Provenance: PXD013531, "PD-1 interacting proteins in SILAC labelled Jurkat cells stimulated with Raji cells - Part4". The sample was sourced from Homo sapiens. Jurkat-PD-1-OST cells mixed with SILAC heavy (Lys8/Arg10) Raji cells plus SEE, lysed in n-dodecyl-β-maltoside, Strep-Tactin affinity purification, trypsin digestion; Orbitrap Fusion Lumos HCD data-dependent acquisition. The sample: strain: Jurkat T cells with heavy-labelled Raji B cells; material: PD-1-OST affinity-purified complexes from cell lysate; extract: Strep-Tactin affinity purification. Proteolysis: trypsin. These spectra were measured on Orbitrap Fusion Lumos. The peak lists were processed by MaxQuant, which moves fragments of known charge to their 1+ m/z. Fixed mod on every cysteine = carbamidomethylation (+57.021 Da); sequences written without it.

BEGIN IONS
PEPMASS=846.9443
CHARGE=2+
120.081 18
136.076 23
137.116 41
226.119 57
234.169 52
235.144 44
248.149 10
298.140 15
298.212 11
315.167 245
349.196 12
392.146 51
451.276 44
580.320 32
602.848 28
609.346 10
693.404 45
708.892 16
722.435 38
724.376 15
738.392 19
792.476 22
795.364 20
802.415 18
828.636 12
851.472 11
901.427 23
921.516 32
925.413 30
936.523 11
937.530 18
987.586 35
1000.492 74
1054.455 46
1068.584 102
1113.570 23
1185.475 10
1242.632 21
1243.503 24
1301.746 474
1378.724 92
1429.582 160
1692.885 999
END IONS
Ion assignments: 1692.885 p; 1301.746 y11; 315.167 y3; 1068.584 y9; 1378.724 b11; 1000.492 b8; 226.119 int PQ; 234.169 int PK[+8.0142]; 392.146 b3; 693.404 y6; 451.276 y4; 722.435 int PK[+8.0142]FEVI; 580.320 y5; 921.516 y8; 602.848 y10++; 901.427 b7; 1113.570 b9; 792.476 y7; 738.392 b12++; 120.081 Imm-F; 802.415 b13++; 708.892 y12++; 298.140 y3-NH3; 349.196 int DPK[+8.0142]; 609.346 int PK[+8.0142]FEV
Potential peptides: {"FEDPK[+8.0142]FEVIEK[+8.0142]PQA": "99%"}
PTMs: a heavy SILAC label on K5 and a heavy SILAC label on K11
Monoisotopic mass: 1691.8741 Da
Precursor mass error: -0.1 ppm
Share of listed intensity explained: 82%
Bonds covered: 12 of 13
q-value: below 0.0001
Protein's organism: Homo sapiens
Precursor neutral mass: 1691.874 Da
Stretches of unproven order: F1-E2